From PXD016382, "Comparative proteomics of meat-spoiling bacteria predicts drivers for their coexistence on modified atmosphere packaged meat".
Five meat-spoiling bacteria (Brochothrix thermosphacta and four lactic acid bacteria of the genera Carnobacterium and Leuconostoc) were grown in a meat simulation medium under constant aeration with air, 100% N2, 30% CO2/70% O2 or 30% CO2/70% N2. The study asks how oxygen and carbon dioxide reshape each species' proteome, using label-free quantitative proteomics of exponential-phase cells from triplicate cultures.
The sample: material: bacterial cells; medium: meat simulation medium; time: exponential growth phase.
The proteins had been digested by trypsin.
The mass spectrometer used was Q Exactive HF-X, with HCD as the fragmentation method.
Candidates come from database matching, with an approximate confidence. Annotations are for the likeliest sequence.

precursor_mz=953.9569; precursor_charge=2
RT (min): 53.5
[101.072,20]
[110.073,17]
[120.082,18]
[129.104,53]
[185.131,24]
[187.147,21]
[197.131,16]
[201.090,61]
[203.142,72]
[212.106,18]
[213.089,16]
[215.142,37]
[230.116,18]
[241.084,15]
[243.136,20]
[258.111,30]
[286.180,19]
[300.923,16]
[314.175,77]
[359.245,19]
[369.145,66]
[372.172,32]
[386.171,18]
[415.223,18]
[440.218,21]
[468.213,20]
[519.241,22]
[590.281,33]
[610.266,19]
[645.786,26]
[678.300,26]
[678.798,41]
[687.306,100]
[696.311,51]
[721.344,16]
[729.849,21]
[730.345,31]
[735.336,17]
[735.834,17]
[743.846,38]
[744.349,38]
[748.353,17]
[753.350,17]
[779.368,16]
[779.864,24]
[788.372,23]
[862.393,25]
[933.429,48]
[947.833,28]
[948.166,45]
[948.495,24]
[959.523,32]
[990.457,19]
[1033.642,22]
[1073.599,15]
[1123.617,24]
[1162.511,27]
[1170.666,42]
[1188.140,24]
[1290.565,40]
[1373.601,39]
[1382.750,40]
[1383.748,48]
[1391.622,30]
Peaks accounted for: 203.142: y2+ +LA, 372.172: b3+ +SFH, 519.241: b4+ +F, 590.281: b5+ +A, 748.353: b7+ +SA, 862.393: b8+ +N, 933.429: b9+ +A, 990.457: b10+ +G, 1162.511: b12+ +GD, 610.266: b13++ +G, 1290.565: b14+ +A, 645.786: b14++, 1391.622: b15+ +T, 696.311: b15++, 788.372: b17++ +IA, 185.131: y2-H2O+, 314.175: y3-H2O+, 730.345: b7-H2O+, 1373.601: b15-H2O+, 687.306: b15-H2O++, 743.846: b16-H2O++, 779.368: b17-H2O++, 779.864: b17-NH3++, 187.147: int(TI-CO), 197.131: int(TI-H2O), 201.090: int(AE), 212.106: int(ASA-H2O), 215.142: int(TI), 230.116: int(ASA), 243.136: int(EL), 286.180: int(ATI), 415.223: int(TIAE), 110.073: H immonium, 120.082: F immonium, 744.349: b16-H2O++ isotope
Peptide call: SFHFASANAGGDGATIAELA
Assignment confidence: 90%
Modifications: none
Formula: C83H123N23O29
Precursor error: +7.1 ppm
Intensity explained: 59%
Backbone bonds with an ion: 13 of 19
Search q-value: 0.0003
Species: Leuconostoc gasicomitatum
Neutral mass: 1905.899 Da
Stretches of unproven order: S1-H3, S6-A7, G11-D12, I16-A17, L19-A20